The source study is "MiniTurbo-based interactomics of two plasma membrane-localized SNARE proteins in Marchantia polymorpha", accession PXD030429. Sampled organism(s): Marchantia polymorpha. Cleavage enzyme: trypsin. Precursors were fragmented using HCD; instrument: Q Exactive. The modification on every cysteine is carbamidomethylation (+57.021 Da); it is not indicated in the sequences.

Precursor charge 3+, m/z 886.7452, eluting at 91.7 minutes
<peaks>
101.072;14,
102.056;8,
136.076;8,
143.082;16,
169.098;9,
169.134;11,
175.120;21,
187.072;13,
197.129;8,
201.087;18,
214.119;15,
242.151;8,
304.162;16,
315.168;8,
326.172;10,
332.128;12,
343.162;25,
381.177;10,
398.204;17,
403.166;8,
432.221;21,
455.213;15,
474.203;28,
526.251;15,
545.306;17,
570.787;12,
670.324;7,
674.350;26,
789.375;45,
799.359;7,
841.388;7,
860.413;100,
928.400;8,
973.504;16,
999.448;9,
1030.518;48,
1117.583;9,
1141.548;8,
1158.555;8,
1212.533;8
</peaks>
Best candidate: AAAEMPVEEALSDGEQGIADELQER (prob. 99%)
Modified residues: none
Elemental formula: C109H176N30O45S
Calculated monoisotopic mass: 2657.2127 Da
Error: +0.4 ppm
Explained intensity: 86%
Bond coverage: 15 of 24
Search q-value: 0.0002
Organism: Marchantia polymorpha
Observed mass: 2657.214 Da
Residues the ladder does not order: P6-V7, E8-A10, L11-Q16
Assigned peaks:
101.07: imm Q
102.06: imm E
143.08: b2
169.13: PV-CO internal
175.12: y1
187.07: GE internal
197.13: PV internal
201.09: AE internal
214.12: b3
242.15: LQ internal
304.16: y2
315.17: a4
326.17: PVE internal
332.13: AEM internal
343.16: b4
403.17: AAEM internal
432.22: y3
455.21: PVEE internal
474.20: b5
526.25: PVEEA internal
545.31: y4
570.79: y10-H2O 2+
670.32: b7
674.35: y5
789.38: y6
860.41: y7
973.50: y8
999.45: b10
1030.52: y9
1141.55: y10-NH3